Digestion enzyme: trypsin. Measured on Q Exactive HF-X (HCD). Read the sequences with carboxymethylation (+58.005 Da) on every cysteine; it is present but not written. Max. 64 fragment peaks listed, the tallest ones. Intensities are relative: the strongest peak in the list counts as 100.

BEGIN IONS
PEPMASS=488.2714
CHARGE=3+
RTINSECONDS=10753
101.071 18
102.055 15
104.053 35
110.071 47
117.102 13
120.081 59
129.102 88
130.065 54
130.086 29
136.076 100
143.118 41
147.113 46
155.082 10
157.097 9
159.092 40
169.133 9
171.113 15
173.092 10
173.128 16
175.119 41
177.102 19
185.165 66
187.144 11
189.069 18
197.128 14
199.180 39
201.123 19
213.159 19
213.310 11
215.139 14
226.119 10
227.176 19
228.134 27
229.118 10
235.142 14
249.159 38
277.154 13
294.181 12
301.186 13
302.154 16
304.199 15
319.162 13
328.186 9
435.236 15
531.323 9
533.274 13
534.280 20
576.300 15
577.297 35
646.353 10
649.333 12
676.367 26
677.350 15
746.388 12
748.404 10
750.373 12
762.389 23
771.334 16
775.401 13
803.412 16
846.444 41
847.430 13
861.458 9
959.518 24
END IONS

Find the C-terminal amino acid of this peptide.
R, that is, arginine.

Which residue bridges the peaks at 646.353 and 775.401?
Between the peaks lies a gap of 129.048, matching glutamate (E), for which the residue mass is 129.043.

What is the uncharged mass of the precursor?
First m/z − 1.00728, then × 3: 1461.792 Da.

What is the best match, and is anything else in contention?
IYVQLAEDDKIR
Match confidence: 90%
Not ruled out: n/a

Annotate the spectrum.
y1 175.119 | y4 531.323 | y5 646.353 | y6 775.401 | y7 846.444 | y8 959.518 | b2 277.154 | a2 249.159 | Imm-Q 101.071 | Imm-E 102.055 | Imm-Y 136.076

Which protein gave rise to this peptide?
Transcription factor A, mitochondrial (TFAM, F6QBQ9, Callithrix jacchus), residues 199 to 210.